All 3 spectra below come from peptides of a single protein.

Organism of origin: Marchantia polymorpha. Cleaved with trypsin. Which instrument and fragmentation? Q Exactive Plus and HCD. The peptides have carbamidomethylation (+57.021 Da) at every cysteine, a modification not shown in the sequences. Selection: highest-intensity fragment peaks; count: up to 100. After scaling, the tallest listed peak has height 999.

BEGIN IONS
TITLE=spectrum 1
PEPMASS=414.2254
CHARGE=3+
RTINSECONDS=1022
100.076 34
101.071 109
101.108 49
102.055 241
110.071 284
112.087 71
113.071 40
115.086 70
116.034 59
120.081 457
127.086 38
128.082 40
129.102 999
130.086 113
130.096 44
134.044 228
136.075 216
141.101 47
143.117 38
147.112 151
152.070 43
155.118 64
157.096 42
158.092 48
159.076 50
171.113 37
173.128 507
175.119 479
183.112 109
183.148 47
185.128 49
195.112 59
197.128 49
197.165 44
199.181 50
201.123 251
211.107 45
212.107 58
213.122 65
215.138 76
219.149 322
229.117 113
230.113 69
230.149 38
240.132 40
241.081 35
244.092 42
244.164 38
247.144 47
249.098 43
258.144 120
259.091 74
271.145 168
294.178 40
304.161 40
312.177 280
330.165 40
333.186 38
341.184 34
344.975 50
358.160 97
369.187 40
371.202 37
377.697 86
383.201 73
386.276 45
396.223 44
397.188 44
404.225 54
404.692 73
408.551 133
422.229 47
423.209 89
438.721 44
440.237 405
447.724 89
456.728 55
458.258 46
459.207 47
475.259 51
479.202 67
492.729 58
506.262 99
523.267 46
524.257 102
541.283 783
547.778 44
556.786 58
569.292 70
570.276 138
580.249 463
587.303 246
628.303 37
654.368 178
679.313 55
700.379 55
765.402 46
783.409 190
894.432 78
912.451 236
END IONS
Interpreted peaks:
- y1 +R, 175.119
- y2 +H, 312.177
- y3 +Q, 440.237
- y4 +T, 541.283
- y4^2+, 271.145
- y5 +I, 654.368
- y6 +E, 783.409
- y7 +E, 912.451
- y7^2+, 456.728
- y8^2+ +V, 506.262
- y9^2+ +T, 556.786
- b2 +KT, 230.149
- b4 +VE, 458.258
- b5 +E, 587.303
- b6 +I, 700.379
- y1-NH3, 158.092
- y3-NH3, 423.209
- y3-NH3^2+, 212.107
- y4-H2O, 523.267
- y4-NH3, 524.257
- y6-H2O, 765.402
- y6-H2O^2+, 383.201
- y7-H2O, 894.432
- y7-H2O^2+, 447.724
- y9-H2O^2+, 547.778
- b2-NH3, 213.122
- b5-H2O, 569.292
- b5-NH3, 570.276
- a1, 101.108
- parent-NH3^3+, 408.551
- int(TV-CO), 173.128
- int(TV-H2O), 183.112
- int(IT-H2O), 197.128
- int(TV), 201.123
- int(VE-H2O), 211.107
- int(IT), 215.138
- int(VE), 229.117
- int(TQ), 230.113
- int(EE-H2O), 241.081
- int(EE), 259.091
- int(TVE), 330.165
- int(VEE), 358.160
- int(TVEE), 459.207
- imm(Q), 101.071
- imm(E), 102.055
- imm(H), 110.071
- imm(R-NH3), 112.087
Assignment: KTVEEITQHR
How sure: 99%
Alternatives: nothing close

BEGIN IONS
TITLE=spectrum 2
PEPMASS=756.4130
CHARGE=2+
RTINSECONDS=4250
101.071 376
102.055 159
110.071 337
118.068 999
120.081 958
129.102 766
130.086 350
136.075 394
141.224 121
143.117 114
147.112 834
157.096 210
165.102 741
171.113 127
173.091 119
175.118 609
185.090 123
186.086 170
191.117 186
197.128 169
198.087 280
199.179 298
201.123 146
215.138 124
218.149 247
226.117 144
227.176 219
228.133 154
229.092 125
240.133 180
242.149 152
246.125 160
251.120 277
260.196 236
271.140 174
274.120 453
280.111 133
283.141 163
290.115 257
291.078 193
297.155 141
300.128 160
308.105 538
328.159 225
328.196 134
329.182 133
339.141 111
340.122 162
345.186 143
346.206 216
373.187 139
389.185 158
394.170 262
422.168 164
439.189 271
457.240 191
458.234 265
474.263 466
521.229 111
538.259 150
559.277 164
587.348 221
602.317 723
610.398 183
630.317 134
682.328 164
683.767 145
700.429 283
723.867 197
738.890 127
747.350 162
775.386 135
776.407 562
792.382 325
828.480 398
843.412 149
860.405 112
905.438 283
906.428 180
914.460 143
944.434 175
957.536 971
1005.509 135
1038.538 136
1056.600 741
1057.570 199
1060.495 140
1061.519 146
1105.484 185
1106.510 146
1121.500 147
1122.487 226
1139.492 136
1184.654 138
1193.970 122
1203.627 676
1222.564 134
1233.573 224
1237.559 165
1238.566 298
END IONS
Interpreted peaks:
- y1 +K, 147.112
- y2 +A, 218.149
- y3 +Q, 346.206
- y4 +Q, 474.263
- y5 +I, 587.348
- y6 +L, 700.429
- y7 +Q, 828.480
- y8 +E, 957.536
- y9 +V, 1056.600
- y10 +Q, 1184.654
- b2 +VG, 157.096
- b3 +N, 271.140
- b4 +G, 328.159
- b10, 1038.538
- y1-NH3, 130.086
- y2-NH3, 201.123
- y3-H2O, 328.196
- y3-NH3, 329.182
- y4-NH3, 457.240
- b5-NH3, 439.189
- b6-NH3, 538.259
- a2, 129.102
- int(GNG), 229.092
- int(NGQ), 300.128
- imm(Q), 101.071
- imm(E), 102.055
Assignment: VGNGQVEQLIQQAK
How sure: 99%
Alternatives: nothing close

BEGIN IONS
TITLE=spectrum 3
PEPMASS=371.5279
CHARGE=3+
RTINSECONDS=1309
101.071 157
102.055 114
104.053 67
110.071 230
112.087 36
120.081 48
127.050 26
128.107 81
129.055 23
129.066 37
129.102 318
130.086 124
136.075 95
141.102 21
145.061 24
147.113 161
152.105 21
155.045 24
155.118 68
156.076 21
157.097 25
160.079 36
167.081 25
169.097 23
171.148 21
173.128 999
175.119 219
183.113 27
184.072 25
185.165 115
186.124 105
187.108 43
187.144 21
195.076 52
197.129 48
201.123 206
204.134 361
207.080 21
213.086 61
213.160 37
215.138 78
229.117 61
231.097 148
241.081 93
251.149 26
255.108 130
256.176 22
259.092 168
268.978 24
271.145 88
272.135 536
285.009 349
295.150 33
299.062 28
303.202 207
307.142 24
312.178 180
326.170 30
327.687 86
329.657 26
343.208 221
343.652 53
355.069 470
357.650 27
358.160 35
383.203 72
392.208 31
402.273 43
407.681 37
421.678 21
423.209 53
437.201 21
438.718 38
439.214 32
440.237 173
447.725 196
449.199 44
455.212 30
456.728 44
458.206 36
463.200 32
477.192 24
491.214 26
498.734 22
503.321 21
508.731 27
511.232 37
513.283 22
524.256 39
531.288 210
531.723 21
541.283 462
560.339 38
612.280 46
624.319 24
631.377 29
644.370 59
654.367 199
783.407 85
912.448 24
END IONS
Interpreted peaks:
- y1 +R, 175.119
- y2 +H, 312.178
- y3 +Q, 440.237
- y4 +T, 541.283
- y4^2+, 271.145
- y5 +I, 654.367
- y5^2+, 327.687
- y6 +E, 783.407
- y6^2+, 392.208
- y7 +E, 912.448
- y7^2+, 456.728
- b2 +TV, 201.123
- y2-NH3, 295.150
- y3-NH3, 423.209
- y4-NH3, 524.256
- y6-H2O^2+, 383.203
- y7-H2O^2+, 447.725
- b2-H2O, 183.113
- a2, 173.128
- int(VEE), 358.160
- imm(Q), 101.071
- imm(E), 102.055
- imm(H), 110.071
- imm(R-NH3), 112.087
Assignment: TVEEITQHR
How sure: 99%
Alternatives: nothing close

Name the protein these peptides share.
NADH dehydrogenase [ubiquinone] 1 alpha subcomplex subunit 5 (AXG93_2024s1100, A0A176VJ67).

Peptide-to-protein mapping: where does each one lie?
KTVEEITQHR (55-64), TVEEITQHR (56-64), VGNGQVEQLIQQAK (81-94).

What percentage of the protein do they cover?
24 of 134 residues; coverage 18%.